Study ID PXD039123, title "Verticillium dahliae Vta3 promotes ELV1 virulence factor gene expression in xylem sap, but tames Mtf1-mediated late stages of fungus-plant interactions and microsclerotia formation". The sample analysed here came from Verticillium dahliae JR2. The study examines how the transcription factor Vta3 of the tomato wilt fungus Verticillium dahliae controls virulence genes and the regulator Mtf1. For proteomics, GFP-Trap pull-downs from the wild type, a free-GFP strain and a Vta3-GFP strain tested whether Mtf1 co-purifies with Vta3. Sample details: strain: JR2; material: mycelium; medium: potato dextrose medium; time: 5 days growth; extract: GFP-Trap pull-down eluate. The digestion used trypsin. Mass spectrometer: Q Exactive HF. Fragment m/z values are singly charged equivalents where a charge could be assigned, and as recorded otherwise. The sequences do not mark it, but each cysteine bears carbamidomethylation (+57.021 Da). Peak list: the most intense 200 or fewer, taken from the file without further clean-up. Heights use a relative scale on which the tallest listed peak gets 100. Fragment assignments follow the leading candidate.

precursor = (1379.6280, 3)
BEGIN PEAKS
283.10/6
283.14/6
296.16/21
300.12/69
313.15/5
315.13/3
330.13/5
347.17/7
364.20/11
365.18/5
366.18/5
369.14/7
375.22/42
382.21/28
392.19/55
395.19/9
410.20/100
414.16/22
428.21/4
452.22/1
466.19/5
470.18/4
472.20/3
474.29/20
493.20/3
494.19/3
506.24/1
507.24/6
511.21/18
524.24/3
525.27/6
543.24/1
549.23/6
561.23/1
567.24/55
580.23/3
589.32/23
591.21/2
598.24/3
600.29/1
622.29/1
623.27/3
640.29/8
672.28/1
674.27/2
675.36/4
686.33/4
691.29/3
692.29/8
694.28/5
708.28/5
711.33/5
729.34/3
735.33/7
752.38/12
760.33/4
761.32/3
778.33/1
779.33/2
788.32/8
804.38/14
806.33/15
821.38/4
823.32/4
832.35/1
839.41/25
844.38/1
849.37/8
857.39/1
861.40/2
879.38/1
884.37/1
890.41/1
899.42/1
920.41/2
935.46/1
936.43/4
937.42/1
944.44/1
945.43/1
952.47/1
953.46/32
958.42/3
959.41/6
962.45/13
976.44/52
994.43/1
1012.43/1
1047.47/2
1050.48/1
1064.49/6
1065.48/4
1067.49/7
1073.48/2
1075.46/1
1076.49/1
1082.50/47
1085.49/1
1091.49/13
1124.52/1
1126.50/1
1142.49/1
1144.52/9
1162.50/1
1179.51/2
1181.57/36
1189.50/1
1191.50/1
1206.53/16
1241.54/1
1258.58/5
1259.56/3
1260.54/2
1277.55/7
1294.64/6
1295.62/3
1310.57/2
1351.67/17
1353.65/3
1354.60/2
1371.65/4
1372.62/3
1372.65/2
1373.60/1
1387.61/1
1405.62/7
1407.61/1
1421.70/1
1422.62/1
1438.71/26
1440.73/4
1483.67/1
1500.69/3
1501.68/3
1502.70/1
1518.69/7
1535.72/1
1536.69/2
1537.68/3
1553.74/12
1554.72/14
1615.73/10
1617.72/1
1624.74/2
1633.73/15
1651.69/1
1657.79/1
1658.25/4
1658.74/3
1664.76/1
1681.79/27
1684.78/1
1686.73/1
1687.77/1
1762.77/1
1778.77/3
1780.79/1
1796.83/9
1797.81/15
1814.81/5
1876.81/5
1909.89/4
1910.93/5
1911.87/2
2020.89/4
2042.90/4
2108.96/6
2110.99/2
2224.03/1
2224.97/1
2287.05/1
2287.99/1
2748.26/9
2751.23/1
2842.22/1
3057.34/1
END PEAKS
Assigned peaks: y(3)+ +DIK 375.22, y(4)+ +V 474.29, y(5)+ +D 589.32, y(6)+ +Y 752.38, y(7)+ +S 839.41, y(8)+ +N 953.46, y(9)+ +E 1082.50, y(10)+ +V 1181.57, y(12)+ +GL 1351.67, y(13)+ +S 1438.71, y(14)+ +D 1553.74, y(16)+ +GA 1681.79, y(17)+ +D 1796.83, y(18)+ +L 1909.89, y(21)+ +DAQ 2224.03, y(26)+ 2748.26, b(3)+ +(ac)-ADA 300.12, b(4)+ +N 414.16, b(5)+ +P 511.21, b(9)+ 920.41, y(8)-NH3+ 936.43, y(9)-H2O+ 1064.49, y(9)-NH3+ 1065.48, y(14)-H2O+ 1535.72, y(14)-NH3+ 1536.69, y(15)-NH3++ 804.38, y(16)-NH3+ 1664.76, y(17)-NH3++ 890.41, b(5)-NH3+ 494.19, b(7)-NH3+ 692.29, b(8)-NH3+ 806.33, int. ANP 283.14, int. PPT 296.16, int. PTN 313.15, int. DAQ 315.13, int. DVD 330.13, int. PPAE 395.19, int. NPPT 410.20, int. ANLE 428.21, int. NLED 472.20, int. PANLE 525.27, int. PPAEGD 567.24, int. PANLED 640.29
Putative IDs:
  (ac)-ADANPPTNPPAEGDPANLEDAQLDGADSGLVENSYDVDIK [confident, 99%]
Formula: C174H266N46O71
Monoisotopic mass: 4135.8618 Da
Precursor mass error: +0.1 ppm
Bonds covered: 20 of 39
Measured neutral mass: 4135.862 Da